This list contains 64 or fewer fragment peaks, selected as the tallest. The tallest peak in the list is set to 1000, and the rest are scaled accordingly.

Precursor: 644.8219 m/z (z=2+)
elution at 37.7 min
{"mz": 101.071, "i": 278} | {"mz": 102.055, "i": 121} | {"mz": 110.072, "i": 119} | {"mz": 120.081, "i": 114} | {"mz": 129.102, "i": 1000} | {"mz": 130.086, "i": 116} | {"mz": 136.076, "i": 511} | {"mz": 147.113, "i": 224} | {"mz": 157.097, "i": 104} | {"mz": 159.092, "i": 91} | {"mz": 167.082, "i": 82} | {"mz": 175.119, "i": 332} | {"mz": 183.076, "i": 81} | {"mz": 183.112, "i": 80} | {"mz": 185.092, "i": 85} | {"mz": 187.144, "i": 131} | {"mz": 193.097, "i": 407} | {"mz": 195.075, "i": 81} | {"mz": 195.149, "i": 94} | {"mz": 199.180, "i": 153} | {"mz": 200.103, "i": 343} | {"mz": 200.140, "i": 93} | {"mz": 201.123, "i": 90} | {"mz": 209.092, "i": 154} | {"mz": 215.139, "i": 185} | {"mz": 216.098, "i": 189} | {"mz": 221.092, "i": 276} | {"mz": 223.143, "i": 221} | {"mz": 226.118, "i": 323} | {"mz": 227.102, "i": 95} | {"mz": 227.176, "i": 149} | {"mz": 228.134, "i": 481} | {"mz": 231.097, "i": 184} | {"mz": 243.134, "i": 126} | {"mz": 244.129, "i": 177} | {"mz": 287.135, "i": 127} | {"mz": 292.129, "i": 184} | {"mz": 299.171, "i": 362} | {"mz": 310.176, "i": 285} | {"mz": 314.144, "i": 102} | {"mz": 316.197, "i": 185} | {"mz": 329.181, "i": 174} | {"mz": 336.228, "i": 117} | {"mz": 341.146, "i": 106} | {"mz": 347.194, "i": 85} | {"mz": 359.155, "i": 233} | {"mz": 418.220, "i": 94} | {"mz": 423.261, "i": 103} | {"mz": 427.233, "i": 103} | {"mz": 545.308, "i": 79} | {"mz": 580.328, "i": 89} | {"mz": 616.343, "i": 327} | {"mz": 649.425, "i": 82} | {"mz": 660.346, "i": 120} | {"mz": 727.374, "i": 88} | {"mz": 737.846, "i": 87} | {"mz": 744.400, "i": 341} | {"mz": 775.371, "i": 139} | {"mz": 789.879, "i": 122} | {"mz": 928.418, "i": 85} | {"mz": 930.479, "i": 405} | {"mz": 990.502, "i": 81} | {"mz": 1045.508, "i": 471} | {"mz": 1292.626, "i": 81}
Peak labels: {"y(1)": 175.119, "y(4)": 545.308, "y(5)": 616.343, "y(6)": 744.400, "y(7)": 930.479, "y(8)": 1045.508, "b(2)": 244.129, "b(3)": 359.155, "y(2)-17": 287.135, "y(6)-17": 727.374, "b(2)-18": 226.118, "b(2)-17": 227.102, "b(3)-18": 341.146, "immonium Q": 101.071, "immonium E": 102.055, "immonium W": 159.092}
Match: DKDWQAQIER
Estimated confidence: very likely
Molecular formula: C55H85N17O19 | Theoretical neutral mass: 1287.6208 Da | Mass error: +6.6 ppm | Matched intensity: 30% | Protein: GTP-binding nuclear protein Ran (Ran, Q9VZ23) | Protein positions: 190-199 | Organism: Drosophila melanogaster | Cleavage: one end was not made by the enzyme

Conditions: The specimen is from Drosophila melanogaster. The proteins had been digested by trypsin. Setup: Q Exactive, HCD.